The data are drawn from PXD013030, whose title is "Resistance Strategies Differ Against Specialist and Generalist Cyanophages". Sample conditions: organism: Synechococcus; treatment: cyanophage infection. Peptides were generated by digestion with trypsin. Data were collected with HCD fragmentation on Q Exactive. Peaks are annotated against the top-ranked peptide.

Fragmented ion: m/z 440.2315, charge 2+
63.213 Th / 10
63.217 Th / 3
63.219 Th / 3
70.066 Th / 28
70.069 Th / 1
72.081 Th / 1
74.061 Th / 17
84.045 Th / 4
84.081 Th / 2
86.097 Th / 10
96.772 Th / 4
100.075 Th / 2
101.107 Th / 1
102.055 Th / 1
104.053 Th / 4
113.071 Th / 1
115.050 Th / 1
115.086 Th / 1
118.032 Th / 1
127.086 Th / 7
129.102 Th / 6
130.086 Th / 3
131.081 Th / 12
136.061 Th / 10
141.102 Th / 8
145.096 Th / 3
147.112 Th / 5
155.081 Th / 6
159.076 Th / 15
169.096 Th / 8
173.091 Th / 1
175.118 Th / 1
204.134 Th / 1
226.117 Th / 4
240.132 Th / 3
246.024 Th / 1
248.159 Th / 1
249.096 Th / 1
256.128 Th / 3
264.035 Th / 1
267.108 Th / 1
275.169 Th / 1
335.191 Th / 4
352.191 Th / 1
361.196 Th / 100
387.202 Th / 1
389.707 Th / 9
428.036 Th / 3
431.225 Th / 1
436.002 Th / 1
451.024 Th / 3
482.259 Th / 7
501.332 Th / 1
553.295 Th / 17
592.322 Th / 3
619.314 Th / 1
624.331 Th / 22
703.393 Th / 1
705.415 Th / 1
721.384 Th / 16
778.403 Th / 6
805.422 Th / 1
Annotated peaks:
ion	m/z
imm. P	70.066
a1	74.061
imm. K-NH3	84.081
imm. K	101.107
int(GP-CO)	127.086
y1-H2O	129.102
y1-NH3	130.086
a2	131.081
int(PA-CO)	141.102
y1	147.112
int(GP)	155.081
b2	159.076
int(PA)	169.096
int(GPA)	226.117
int(PAA)	240.132
y2	248.159
b3	256.128
y3	335.191
y7-H2O 2+	352.191
y7 2+	361.196
int(PAAF)	387.202
y8 2+	389.707
parent-H2O 2+	431.225
y4	482.259
y5	553.295
y6	624.331
y7	721.384
y8	778.403
Proposed peptide: TGPAAFSTK (confidence 99%)
Formula: C39H62N10O13 | Theoretical neutral mass: 878.4498 Da | Share of listed intensity explained: 78% | Bonds covered: 8 of 8 | Precursor neutral mass: 878.448 Da